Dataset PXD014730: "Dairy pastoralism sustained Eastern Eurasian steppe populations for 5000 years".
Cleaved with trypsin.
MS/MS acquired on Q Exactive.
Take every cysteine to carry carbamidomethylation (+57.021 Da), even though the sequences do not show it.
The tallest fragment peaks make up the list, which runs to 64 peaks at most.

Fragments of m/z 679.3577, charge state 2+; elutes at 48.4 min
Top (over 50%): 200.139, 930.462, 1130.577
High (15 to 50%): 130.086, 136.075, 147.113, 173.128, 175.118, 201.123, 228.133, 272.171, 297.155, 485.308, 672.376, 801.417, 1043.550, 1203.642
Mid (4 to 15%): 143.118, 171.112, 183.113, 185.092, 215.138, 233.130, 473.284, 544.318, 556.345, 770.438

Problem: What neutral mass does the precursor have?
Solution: The expression (m/z − 1.00728) × 2 evaluates to 1356.701 Da.

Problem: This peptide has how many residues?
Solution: 12 residues long.

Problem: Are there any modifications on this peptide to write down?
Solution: Nope.

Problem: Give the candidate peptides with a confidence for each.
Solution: NLSIEEQAAQVR
Est. probability: 0.99

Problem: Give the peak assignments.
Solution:
1130.58 y10
930.46 y8
200.14 a2
175.12 y1
228.13 b2
801.42 y7
297.16 b3-H2O
1043.55 y9
672.38 y6
173.13 int. LS-CO
201.12 int. LS
183.11 int. LS-H2O
544.32 y5
473.28 y4

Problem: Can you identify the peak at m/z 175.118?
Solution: For m/z 175.118, the assignment is y1: the last residue (R), charge 1+.

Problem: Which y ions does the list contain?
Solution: y1, y4, y5, y6, y7, y8, y9 and y10.